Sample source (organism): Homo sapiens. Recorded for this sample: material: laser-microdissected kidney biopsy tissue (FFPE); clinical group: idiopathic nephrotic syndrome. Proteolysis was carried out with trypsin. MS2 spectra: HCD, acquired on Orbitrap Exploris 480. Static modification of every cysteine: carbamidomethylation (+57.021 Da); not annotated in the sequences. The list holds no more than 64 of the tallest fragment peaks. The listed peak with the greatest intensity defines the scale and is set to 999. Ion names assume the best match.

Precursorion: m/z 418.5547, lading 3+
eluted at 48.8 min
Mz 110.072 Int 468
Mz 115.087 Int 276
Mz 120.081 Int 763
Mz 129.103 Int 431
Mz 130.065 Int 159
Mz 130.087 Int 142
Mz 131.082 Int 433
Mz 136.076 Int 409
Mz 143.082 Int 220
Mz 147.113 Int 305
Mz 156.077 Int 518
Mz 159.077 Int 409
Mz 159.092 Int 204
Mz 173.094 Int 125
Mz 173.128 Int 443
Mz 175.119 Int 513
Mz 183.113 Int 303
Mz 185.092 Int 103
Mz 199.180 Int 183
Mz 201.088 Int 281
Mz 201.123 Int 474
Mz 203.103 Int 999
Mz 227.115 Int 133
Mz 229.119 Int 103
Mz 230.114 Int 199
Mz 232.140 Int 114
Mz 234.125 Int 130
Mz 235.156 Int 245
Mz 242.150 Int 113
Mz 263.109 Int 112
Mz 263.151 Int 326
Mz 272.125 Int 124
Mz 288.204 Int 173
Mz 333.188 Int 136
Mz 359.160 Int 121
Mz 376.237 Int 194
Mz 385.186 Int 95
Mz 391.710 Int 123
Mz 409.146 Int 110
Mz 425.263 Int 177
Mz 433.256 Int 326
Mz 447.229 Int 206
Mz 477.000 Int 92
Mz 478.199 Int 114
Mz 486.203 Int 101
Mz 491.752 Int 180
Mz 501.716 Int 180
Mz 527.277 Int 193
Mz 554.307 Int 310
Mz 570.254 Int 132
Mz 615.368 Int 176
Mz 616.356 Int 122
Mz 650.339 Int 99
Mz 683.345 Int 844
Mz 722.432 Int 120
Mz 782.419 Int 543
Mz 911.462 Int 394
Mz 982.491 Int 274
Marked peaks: 175.119 (y1+ +R); 288.204 (y2+ +L); 425.263 (y3+ +H); 554.307 (y4+ +E); 683.345 (y5+ +E); 782.419 (y6+ +V); 391.710 (y6++); 911.462 (y7+ +E); 982.491 (y8+ +A); 491.752 (y8++); 527.277 (y9++ +A); 201.123 (b2+ +LS); 447.229 (y7-H2O++); 183.113 (b2-H2O+); 173.128 (a2+); 230.114 (internal SAA); 272.125 (internal AAE); 110.072 (immonium H)
Candidate: LSAAEVEEHLR 0.99
PTMs: none; Share of listed intensity explained: 39%; Bond coverage: 9 of 10; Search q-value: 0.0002; Protein: Ketimine reductase mu-crystallin (CRYM, Q14894); Species: Homo sapiens